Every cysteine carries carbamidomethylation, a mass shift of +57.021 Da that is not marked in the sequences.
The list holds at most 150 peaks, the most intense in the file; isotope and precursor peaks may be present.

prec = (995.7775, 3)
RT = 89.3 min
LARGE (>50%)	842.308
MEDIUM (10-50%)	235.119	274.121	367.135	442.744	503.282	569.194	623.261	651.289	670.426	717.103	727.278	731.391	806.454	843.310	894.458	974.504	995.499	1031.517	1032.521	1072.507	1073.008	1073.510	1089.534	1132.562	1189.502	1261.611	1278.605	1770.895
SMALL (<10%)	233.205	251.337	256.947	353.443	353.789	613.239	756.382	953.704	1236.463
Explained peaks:
  235.12 int PH
  274.12 b2
  367.14 int DHN
  503.28 y4
  613.24 b5
  623.26 int PHLCD
  727.28 b6
  731.39 y6
  842.31 b7
  843.31 b7 13C
  894.46 y7
  1031.52 y8
  1032.52 y8 13C
  1072.51 y17^2
  1073.01 y17^2 13C
  1073.51 y17^2 13C2
  1132.56 y9
  1189.50 b10
  1261.61 y10
ID: LCSDHNDPHLCDFIETHYLDEQVK, 0.90
PTMs: only the fixed ones | Formula: C128H189N35O44S2 | Calculated mass: 2984.3069 Da | Cleavages seen: 11 of 23 | From protein: Ferritin (LOC127351862, A0A8C4I394) | Location: 118-141 | Species: Dicentrarchus labrax | Neutral mass: 2984.311 Da | Residues whose order the peaks leave open: L1-C2, S3-H5, P8-L10, C11-I14, L19-D20, E21-K24

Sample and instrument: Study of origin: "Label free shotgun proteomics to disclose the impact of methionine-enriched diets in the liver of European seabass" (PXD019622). Taxon: Dicentrarchus labrax. Sample details: material: liver; time: 85 days of feeding. Proteins were cut into peptides with trypsin. Mass spectrometer: Q Exactive.